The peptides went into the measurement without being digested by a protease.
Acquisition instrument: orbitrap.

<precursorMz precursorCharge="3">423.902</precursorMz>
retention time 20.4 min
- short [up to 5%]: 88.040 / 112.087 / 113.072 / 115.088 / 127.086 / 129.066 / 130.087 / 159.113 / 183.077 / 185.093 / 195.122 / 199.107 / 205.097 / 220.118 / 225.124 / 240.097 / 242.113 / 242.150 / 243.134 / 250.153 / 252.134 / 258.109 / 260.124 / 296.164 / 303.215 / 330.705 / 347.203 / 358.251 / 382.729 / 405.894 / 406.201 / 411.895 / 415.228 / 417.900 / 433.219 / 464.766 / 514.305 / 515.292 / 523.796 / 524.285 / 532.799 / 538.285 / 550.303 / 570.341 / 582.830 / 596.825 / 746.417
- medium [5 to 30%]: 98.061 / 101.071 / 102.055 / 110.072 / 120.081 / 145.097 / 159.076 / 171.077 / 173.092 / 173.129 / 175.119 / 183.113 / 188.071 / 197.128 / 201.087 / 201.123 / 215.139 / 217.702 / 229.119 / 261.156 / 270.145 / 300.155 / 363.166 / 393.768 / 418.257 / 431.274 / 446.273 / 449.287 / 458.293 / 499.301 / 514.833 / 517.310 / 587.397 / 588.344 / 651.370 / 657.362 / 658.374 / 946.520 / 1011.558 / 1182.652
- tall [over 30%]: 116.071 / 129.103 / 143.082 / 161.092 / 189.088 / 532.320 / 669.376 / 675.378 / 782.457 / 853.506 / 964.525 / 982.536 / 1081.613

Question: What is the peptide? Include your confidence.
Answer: STVEALHTQKR, 99%

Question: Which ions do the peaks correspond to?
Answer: 101.07 immonium Q | 102.06 immonium E | 110.07 immonium H | 112.09 immonium R-NH3 | 161.09 a_2+ | 171.08 b_2-H2O+ | 173.09 internal EA-CO | 173.13 internal TV-CO | 175.12 y_1+ | 183.08 internal EA-H2O | 183.11 internal TV-H2O | 189.09 b_2+ | 201.09 internal EA | 201.12 internal TV | 229.12 internal VE | 270.15 b_3-H2O+ | 300.16 internal VEA | 303.22 y_2+ | 382.73 y_6-H2O++ | 417.90 prec-H2O+++ | 431.27 y_3+ | 514.31 y_4-H2O+ | 515.29 y_4-NH3+ | 532.32 y_4+ | 532.80 y_9-NH3++ | 582.83 y_10-H2O++ | 651.37 y_5-H2O+ | 669.38 y_5+ | 782.46 y_6+ | 853.51 y_7+ | 964.53 y_8-H2O+ | 982.54 y_8+ | 1081.61 y_9+ | 1182.65 y_10+

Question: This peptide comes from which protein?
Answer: Pericentrin (PCNT, O95613), residues 2845 to 2855.

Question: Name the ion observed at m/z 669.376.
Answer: mz=669.376; ion=y_5+; description=the last 5 residues (HTQKR), charge 1+

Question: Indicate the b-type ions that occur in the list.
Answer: b2.

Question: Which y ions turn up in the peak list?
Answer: y1, y2, y3, y4, y5, y6, y7, y8, y9 and y10.